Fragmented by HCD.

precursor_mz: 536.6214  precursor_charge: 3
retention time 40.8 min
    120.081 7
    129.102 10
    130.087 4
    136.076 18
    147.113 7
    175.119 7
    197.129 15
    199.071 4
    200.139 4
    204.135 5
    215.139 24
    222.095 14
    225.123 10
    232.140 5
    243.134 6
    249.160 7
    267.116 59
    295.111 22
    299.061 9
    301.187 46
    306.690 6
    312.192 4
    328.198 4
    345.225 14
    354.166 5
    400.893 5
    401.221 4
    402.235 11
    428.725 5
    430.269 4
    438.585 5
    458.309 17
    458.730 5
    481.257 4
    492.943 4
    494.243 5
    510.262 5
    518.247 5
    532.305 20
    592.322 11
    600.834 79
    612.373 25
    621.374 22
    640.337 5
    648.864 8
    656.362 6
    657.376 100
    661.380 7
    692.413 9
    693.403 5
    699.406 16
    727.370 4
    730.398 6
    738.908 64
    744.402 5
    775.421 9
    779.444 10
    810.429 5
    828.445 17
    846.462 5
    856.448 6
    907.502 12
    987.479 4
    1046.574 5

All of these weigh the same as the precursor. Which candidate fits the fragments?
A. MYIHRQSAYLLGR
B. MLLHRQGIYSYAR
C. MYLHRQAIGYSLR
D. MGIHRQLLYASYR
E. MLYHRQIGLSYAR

Answer A: MYIHRQSAYLLGR.

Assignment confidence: very strong, 99%
Fragment annotation:
y1+ 175.119
y2+ 232.140
y3+ 345.225
y4+ 458.309
y5+ 621.374
y6+ 692.413
y7+ 779.444
y8+ 907.502
y9++ 532.305
y10++ 600.834
y10+++ 400.893
y11++ 657.376
y11+++ 438.585
y12++ 738.908
y12+++ 492.943
b2+ 295.111
b7++ 458.730
b8+ 987.479
b8++ 494.243
y3-NH3+ 328.198
y9-NH3+ 1046.574
y10-NH3++ 592.322
y11-NH3++ 648.864
y12-NH3++ 730.398
a2+ 267.116
imm(Y) 136.076
Apparently also in the isolation window: ELESPLTPGK (2+), giving y1+ 147.113, y2+ 204.135, b2+ 243.134, y3+ 301.187, y4+ 402.235, y6+ 612.373, y7+ 699.406, y8+ 828.445